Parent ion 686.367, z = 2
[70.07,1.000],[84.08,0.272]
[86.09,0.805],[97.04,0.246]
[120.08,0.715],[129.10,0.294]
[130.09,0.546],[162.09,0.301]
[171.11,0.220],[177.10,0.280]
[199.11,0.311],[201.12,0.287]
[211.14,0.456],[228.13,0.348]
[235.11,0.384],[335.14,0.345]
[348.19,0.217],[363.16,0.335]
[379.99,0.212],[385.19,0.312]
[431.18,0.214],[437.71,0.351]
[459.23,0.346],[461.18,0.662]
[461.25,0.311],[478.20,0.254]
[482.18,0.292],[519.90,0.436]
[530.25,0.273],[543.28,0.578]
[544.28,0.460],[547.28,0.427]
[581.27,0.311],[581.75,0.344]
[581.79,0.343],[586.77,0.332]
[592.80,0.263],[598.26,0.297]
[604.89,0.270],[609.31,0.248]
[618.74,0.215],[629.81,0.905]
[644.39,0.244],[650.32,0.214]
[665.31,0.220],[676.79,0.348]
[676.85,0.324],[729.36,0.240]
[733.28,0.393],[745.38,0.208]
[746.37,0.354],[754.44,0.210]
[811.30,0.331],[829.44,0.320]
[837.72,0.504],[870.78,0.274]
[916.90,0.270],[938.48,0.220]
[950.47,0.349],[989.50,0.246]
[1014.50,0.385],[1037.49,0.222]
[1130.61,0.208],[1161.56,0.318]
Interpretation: IPFGEVWGGNPAK, 0.90
Elemental formula: C65H94N16O17
Calculated mass: 1370.6983 Da
Intensity explained: 33%
Cleavages seen: 6 of 12
Residues the ladder does not order: G4-E5, G8-K13
Peaks accounted for: immonium P at 70.07; immonium K-NH3 at 84.08; immonium L/I at 86.09; immonium F at 120.08; y1-H2O at 129.10; y2-NH3 at 201.12; b2 at 211.14; y6 at 543.28; b5 at 544.28; y11^2 at 581.27; y12^2 at 629.81; y7 at 729.36; b7 at 829.44; y10 at 1014.50; y11 at 1161.56

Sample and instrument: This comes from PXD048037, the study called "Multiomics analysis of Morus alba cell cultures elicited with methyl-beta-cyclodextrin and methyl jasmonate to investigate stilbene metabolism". The analysed material came from Morus alba. The proteins had been digested by trypsin. Measured on 6550 iFunnel Q-TOF LC/MS (CID).